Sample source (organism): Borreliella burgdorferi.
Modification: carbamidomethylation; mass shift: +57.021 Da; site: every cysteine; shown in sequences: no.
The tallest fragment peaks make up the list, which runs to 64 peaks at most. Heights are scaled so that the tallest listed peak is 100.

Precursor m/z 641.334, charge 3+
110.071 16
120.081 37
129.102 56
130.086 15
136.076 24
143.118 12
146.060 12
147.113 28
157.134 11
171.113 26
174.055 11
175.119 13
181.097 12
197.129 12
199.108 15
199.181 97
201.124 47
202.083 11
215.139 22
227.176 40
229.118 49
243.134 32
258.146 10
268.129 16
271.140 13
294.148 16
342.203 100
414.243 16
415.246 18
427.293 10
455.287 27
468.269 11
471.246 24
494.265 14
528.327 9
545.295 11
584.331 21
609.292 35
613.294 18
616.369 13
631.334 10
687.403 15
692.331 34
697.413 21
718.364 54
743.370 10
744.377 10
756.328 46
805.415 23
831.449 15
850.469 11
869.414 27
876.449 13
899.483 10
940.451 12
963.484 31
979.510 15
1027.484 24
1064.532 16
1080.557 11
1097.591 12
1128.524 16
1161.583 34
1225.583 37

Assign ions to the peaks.
342.203 = b3; 199.181 = a2; 129.102 = y1-H2O; 756.328 = y6; 227.176 = b2; 1225.583 = y11; 609.292 = y5; 1161.583 = y11-CH4SO; 692.331 = y6-CH4SO; 963.484 = y9-CH4SO; 147.113 = y1; 869.414 = y7; 455.287 = b4; 1027.484 = y9; 471.246 = internal-DILE; 805.415 = y7-CH4SO; 697.413 = b6; 613.294 = y11++; 294.148 = y2; 1128.524 = y10; 1064.532 = y10-CH4SO; 130.086 = y1-NH3; 494.265 = y4; 876.449 = y8-CH4SO; 940.451 = y8; 545.295 = y5-CH4SO; 427.293 = a4

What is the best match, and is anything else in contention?
LIDILEPTSALM[Oxidation]DSLM[Oxidation]K
Match confidence: 99%
Lower-ranked matches: none in contention

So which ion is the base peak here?
For m/z 342.203, the assignment is b3: the first 3 residues (LID), charge 1+.

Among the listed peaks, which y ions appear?
y1, y2, y4, y5, y6, y7, y8, y9, y10 and y11.

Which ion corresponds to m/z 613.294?
The identity of the m/z 613.294 peak is y11++: the last 11 residues (PTSALMDSLMK), charge 2+.